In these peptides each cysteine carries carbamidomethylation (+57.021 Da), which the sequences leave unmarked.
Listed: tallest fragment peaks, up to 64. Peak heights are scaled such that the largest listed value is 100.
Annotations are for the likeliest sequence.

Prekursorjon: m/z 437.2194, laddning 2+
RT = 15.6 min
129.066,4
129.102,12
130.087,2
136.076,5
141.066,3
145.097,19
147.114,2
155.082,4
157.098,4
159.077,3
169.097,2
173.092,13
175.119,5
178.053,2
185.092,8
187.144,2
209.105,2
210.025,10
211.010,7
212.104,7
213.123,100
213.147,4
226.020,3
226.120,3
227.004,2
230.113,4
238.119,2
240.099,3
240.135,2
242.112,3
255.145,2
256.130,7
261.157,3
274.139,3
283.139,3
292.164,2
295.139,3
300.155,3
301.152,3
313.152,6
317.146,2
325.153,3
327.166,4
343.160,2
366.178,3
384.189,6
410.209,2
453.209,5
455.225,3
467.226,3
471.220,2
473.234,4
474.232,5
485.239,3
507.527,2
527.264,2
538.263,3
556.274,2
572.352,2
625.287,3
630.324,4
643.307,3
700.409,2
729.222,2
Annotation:
| m/z | ion |
|---|---|
| 129.066 | internal-AG |
| 141.066 | internal-GT-18 |
| 145.097 | a2 |
| 155.082 | b2-18 |
| 157.098 | internal-SP-28 |
| 159.077 | internal-GT |
| 173.092 | b2 |
| 185.092 | internal-SP |
| 212.104 | internal-TAG-18 |
| 213.123 | y2 |
| 230.113 | internal-TAG |
| 256.130 | b3-18 |
| 274.139 | b3 |
| 300.155 | y3 |
| 301.152 | internal-ATAG |
| 317.146 | internal-GTAS |
| 327.166 | b4-18 |
| 384.189 | b5-18 |
| 485.239 | b6-18 |
| 556.274 | b7-18 |
| 643.307 | b8-18 |
Sequence: TATAGTASPP
Chance of being right: 90%
Precursor error: +0.3 ppm
Matched intensity: 59%
From protein: Monoglyceride lipase (MGLL, Q99685)
Taxon: Homo sapiens

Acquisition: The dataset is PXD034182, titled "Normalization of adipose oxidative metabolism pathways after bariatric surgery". Origin (species): Homo sapiens. Conditions of this sample: material: subcutaneous abdominal adipose tissue; clinical group: morbid obesity; time: baseline (at surgery). The protease here was trypsin. Spectra from Q Exactive HF, fragmentation method HCD.